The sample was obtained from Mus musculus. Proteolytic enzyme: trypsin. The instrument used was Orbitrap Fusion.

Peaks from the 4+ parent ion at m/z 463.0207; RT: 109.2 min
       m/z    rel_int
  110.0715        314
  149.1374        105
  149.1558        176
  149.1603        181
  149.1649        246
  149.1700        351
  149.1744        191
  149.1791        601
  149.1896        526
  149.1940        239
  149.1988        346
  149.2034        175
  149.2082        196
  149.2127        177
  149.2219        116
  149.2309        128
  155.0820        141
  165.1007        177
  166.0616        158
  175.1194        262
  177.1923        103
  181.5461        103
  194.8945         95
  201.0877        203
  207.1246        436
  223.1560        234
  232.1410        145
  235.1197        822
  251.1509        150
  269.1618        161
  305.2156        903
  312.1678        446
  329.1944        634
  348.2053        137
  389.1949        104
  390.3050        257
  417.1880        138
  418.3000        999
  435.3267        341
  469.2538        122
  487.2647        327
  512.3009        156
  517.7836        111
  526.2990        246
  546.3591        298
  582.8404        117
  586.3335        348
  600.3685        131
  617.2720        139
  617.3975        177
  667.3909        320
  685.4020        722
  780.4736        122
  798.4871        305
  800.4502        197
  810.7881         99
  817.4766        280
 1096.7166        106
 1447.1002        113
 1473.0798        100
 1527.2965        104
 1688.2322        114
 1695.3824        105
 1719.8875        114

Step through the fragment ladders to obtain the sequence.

Charge 4+ and m/z 463.0207 put the neutral mass of the precursor at 1848.054 Da.

y ladder, starting at 19.018 for water plus a proton, read from the C-terminus:
y1 175.1194: +156.1016 = R
y2 232.1410: +57.0216 = G
y3 329.1944: +97.0534 = P
y5 487.2647: +158.0703 = a gap (could be A + S, or G + T, in either order)
y6 586.3335: +99.0688 = V
y7 685.4020: +99.0685 = V
y8 798.4871: +113.0851 = L/I
From the last y ion to the intact peptide (MH+): 1050.57 = unidentified residues

b ladder, starting at 1.007 for a proton, read from the N-terminus:
b1 418.3000: +417.2927 = L/I with the terminal +304.21
b2 546.3591: +128.0591 = Q
b3 617.3975: +71.0384 = A
b5 817.4766: +200.0791 = a gap (could be A + E, or C + P, in either order)

The complement of y 798.4871 lies 234.10 from b 817.4766: a gap (could be A + Y, or F + S, or H + P, in either order)

These singly charged ions give only part of the sequence: [+304.2071]-LQA[200.0791 Da][234.10 Da]LVV[158.0703 Da]PGR. L stands for leucine or isoleucine, which have the same mass.

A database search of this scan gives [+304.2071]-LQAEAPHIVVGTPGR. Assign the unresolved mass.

The gap of 200.0791 is EA, calculated 200.080.
The gap of 234.10 is PH, calculated 234.112.
The gap of 158.0703 is GT, calculated 158.069.
Whole peptide: calculated 1848.054 Da, measured 1848.054.

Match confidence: 99%
Peak annotations: 110.0715 imm H, 155.0820 internal PG, 165.1007 y3++, 175.1194 y1, 201.0877 internal AE, 207.1246 internal PH-CO, 223.1560 internal HI-CO, 232.1410 y2, 235.1197 internal PH, 251.1509 internal HI, 305.2156 tag ion, 312.1678 y3-NH3, 329.1944 y3, 348.2053 internal PHI, 390.3050 a1, 418.3000 b1, 469.2538 y5-H2O, 487.2647 y5, 517.7836 b7-NH3++, 526.2990 b7++, 546.3591 b2, 582.8404 b8++, 586.3335 y6, 600.3685 b3-NH3, 617.3975 b3, 667.3909 y7-H2O, 685.4020 y7, 780.4736 y8-H2O, 798.4871 y8, 800.4502 b5-NH3, 817.4766 b5